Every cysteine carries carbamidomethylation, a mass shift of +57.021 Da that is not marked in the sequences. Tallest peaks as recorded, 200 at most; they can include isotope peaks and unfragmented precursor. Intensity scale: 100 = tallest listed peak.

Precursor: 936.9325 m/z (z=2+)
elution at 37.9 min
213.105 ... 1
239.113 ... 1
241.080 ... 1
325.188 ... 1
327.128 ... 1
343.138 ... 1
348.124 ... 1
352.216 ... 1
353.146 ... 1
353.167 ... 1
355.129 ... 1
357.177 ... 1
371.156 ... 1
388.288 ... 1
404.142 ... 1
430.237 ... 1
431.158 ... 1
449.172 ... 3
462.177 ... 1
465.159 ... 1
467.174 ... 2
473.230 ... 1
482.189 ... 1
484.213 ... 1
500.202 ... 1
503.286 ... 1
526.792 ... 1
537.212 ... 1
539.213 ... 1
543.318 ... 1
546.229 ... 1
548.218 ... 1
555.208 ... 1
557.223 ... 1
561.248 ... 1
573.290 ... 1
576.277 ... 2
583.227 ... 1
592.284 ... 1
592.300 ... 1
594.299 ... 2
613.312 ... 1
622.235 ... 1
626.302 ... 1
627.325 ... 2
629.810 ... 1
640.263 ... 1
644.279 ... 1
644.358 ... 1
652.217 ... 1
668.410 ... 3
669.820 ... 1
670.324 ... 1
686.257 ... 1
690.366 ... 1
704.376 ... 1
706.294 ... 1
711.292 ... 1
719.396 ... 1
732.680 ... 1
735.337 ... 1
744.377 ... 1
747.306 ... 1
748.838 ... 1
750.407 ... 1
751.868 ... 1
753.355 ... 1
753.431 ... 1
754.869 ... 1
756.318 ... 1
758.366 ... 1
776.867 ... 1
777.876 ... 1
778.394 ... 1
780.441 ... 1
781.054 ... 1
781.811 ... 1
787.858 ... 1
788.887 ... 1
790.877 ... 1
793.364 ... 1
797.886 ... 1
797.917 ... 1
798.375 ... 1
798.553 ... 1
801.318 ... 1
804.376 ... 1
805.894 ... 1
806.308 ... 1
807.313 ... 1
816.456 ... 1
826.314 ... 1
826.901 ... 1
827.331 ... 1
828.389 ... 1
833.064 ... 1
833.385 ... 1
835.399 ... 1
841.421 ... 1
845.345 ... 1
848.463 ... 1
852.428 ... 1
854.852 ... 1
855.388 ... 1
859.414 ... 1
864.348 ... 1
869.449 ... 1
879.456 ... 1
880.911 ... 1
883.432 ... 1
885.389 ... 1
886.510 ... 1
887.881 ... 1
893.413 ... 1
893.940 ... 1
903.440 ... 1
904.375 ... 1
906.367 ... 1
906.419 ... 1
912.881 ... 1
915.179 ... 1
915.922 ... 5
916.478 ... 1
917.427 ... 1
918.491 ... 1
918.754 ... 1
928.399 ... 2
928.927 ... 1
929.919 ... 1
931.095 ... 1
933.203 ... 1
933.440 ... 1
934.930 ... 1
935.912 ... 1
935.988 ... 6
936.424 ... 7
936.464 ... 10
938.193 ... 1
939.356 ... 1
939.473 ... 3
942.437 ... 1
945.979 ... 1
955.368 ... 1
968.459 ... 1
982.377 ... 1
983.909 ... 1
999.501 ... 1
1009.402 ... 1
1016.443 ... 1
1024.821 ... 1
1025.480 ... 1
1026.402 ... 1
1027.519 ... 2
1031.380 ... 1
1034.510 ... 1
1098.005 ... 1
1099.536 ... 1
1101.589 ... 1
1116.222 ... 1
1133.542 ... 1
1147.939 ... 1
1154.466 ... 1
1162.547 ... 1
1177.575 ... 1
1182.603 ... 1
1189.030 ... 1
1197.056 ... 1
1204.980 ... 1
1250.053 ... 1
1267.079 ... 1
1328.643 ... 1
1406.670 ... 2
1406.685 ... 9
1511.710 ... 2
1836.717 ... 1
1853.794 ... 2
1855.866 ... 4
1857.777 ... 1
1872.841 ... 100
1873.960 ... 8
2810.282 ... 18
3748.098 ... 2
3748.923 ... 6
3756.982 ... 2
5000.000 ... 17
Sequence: YDSTPFDEAQTDDIKK - probable
Molecular formula: C81H121N19O32 | Calculated monoisotopic mass: 1871.8425 Da | Mass error: +4.2 ppm | Share of listed intensity explained: 40% | Bonds covered: 9 of 15 | Residues the ladder does not order: S3-T4, P5-F6, T11-D13, I14-K16
Annotation: y3+ 388.29; y6+ 719.40; y8+ 918.49; y10+ 1162.55; y12+ 1406.69; y14++ 797.89; y15++ 855.39; b4+ 467.17; b6+ 711.29; b7+ 826.31; b8+ 955.37; b9+ 1026.40; b10+ 1154.47; y14-H2O++ 788.89; b4-H2O+ 449.17; b15-H2O++ 854.85; prec-NH3++ 928.40; prec+ 1872.84

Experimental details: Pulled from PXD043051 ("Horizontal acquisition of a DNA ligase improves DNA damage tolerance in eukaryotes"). The sample derives from Adineta vaga. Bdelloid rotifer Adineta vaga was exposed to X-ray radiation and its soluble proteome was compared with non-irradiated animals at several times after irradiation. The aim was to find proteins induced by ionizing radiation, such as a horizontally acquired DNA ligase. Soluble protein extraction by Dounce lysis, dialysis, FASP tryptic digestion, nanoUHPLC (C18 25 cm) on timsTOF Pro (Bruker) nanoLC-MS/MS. Experimental condition: material: whole animal soluble protein extract. The sample was digested using trypsin. Spectrometer: timsTOF Pro.